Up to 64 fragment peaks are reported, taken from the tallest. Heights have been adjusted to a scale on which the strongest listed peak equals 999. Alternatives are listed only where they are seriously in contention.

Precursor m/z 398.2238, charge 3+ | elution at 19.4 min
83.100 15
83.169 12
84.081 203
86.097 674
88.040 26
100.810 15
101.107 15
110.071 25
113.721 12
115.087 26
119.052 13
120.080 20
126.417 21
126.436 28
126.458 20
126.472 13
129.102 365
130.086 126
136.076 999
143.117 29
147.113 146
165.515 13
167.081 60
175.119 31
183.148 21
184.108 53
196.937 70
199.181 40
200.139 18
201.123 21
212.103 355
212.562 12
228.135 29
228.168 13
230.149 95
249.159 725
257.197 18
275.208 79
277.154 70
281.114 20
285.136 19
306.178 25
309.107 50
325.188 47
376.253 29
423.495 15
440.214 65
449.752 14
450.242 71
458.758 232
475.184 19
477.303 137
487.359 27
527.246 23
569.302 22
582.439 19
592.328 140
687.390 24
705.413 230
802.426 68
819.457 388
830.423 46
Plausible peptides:
- LYPNLDTTKK, very strong, 99%
Monoisotopic mass: 1191.6499 Da
Error: -0.3 ppm
Bond coverage: 8 of 9
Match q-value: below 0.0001
Residues the ladder does not order: L1-Y2
Fragment annotation: 147.113 y1 +K | 275.208 y2 +K | 376.253 y3 +T | 477.303 y4 +T | 592.328 y5 +D | 705.413 y6 +L | 819.457 y7 +N | 458.758 y8++ +P | 277.154 b2 +LY | 129.102 y1-H2O | 130.086 y1-NH3 | 257.197 y2-H2O | 230.149 y4-H2O++ | 802.426 y7-NH3 | 449.752 y8-H2O++ | 450.242 y8-NH3++ | 249.159 a2 | 184.108 internal PN-CO | 200.139 internal NL-CO | 212.103 internal PN | 228.135 internal NL | 325.188 internal PNL | 440.214 internal PNLD | 84.081 imm K-NH3 | 86.097 imm L/I | 88.040 imm D | 101.107 imm K | 136.076 imm Y

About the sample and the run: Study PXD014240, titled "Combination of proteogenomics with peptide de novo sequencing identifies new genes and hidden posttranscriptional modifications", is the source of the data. The sample comes from Sordaria macrospora. The sample: strain: R19027 (wild type); genotype: wild type; genome: PRJNA391581; material: mycelium; time: 7 days; medium: BMM liquid medium; method: trypsin digestion, pH 8. Proteolytic enzyme: trypsin.